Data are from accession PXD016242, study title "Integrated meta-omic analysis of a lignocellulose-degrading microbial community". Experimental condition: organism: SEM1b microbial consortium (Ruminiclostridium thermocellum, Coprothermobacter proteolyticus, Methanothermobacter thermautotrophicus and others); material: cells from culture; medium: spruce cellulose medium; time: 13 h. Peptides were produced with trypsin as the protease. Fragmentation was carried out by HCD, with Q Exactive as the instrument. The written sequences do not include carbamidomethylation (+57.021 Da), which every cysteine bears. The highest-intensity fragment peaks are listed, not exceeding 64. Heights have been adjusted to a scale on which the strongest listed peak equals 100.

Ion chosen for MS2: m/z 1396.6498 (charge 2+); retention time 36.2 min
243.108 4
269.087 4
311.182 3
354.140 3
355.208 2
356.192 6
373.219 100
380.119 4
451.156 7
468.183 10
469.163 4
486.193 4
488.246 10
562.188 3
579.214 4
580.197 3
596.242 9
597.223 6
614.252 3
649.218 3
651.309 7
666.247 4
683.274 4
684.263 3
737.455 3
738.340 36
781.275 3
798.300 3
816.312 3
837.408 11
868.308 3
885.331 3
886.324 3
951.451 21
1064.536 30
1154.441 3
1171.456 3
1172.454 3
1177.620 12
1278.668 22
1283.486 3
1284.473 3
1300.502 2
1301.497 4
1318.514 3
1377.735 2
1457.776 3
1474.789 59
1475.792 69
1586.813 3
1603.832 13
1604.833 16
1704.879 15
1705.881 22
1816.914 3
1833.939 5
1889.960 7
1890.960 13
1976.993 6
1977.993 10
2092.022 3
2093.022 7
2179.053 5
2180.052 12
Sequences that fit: {"EAGNNQSDSGQTEPVTILNVSYDPTR": "confident"}
Modified residues: none | Formula: C115H182N34O47 | Calculated monoisotopic mass: 2791.2897 Da | Precursor error: -1.7 ppm | Explained intensity: 90% | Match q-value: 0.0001 | Protein match: Sulfate ABC transporter, periplasmic sulfate-binding protein (Cthe_2531, A3DIF4) | Residues: 33-58 | Taxon: Acetivibrio thermocellus | Order taken from the database: E1-N5, G10-Q11, P24-R26
Explained peaks:
243.108  NQ internal
354.140  b4-H2O
355.208  y3-H2O
356.192  y3-NH3
373.219  y3
468.183  b5-H2O
469.163  b5-NH3
486.193  b5
488.246  y4
596.242  b6-H2O
597.223  b6-NH3
614.252  b6
651.309  y5
683.274  b7-H2O
684.263  b7-NH3
738.340  y6
798.300  b8-H2O
816.312  b8
837.408  y7
885.331  b9-H2O
886.324  b9-NH3
951.451  y8
1064.536  y9
1171.456  b12-H2O
1172.454  b12-NH3
1177.620  y10
1278.668  y11
1300.502  b13-H2O
1301.497  b13-NH3
1318.514  b13
1377.735  y12
1474.789  y13
1475.792  y13 iso1
1586.813  y14-NH3
1603.832  y14
1604.833  y14 iso1
1704.879  y15
1705.881  y15 iso1
1889.960  y17
1890.960  y17 iso1
1976.993  y18
1977.993  y18 iso1
2092.022  y19
2093.022  y19 iso1
2179.053  y20
2180.052  y20 iso1